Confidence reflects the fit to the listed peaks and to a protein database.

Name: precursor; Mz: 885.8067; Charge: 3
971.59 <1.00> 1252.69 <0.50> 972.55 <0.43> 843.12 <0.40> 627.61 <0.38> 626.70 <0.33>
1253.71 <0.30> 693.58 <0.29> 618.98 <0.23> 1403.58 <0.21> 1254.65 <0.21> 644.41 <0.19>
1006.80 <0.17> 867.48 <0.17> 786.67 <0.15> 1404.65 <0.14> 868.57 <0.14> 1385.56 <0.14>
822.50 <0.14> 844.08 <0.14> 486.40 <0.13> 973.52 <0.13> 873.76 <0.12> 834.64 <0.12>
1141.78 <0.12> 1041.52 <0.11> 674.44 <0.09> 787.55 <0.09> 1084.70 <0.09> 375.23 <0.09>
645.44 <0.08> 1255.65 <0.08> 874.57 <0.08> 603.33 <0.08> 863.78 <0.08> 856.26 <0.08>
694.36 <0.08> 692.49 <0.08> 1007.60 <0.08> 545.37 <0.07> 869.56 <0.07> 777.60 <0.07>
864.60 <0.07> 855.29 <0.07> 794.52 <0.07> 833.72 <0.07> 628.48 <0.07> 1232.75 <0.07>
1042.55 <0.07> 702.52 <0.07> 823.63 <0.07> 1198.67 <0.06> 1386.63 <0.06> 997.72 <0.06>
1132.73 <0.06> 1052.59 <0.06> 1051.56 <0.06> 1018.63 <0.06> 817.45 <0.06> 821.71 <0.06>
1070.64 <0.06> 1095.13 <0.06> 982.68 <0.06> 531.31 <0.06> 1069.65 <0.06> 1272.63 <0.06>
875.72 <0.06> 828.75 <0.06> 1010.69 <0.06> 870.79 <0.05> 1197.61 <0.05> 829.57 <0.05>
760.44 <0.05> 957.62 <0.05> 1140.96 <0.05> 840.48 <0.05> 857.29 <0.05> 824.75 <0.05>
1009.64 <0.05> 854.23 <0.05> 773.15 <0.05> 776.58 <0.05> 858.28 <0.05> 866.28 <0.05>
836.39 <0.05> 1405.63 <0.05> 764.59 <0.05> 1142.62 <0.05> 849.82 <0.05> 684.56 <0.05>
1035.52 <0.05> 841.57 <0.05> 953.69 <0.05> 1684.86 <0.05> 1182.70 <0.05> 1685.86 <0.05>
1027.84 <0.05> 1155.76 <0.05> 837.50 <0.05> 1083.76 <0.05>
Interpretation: ITASGTLPDTLTTMPALPSLEGLTVR (99%)
Elemental formula: C116H199N29O39S
Monoisotopic mass: 2654.4201 Da
Cleavages seen: 12 of 25
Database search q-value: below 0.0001
Neutral mass: 2654.398 Da
Order not shown by the fragments: I1-T6, P8-T10, P18-L20, G22-L23, T24-R26
Annotated peaks: 375.23 y3 | 545.37 y5 | 674.44 y6 | 971.59 y9 | 486.40 y9 2+ | 1155.76 y11 | 1252.69 y12 | 626.70 y12 2+ | 692.49 y13 2+ | 1006.80 y19 2+ | 531.31 b6 | 644.41 b7 | 957.62 b10 | 1070.64 b11 | 1272.63 b13 | 1403.58 b14 | 702.52 b14 2+ | 786.67 b16 2+ | 1684.86 b17 | 843.12 b17 2+ | 1052.59 b11-H2O | 693.58 b14-H2O 2+ | 1084.70 y10 or b22 2+ | 645.44 b7 iso1 | 972.55 y9 iso1 | 1253.71 y12 iso1 | 1404.65 b14 iso1 | 1685.86 b17 iso1

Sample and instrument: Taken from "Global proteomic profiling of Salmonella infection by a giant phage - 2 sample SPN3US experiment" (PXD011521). Cleaved with trypsin. Acquisition was done on LTQ Orbitrap Velos. Fragment m/z values are accurate only to about 0.5.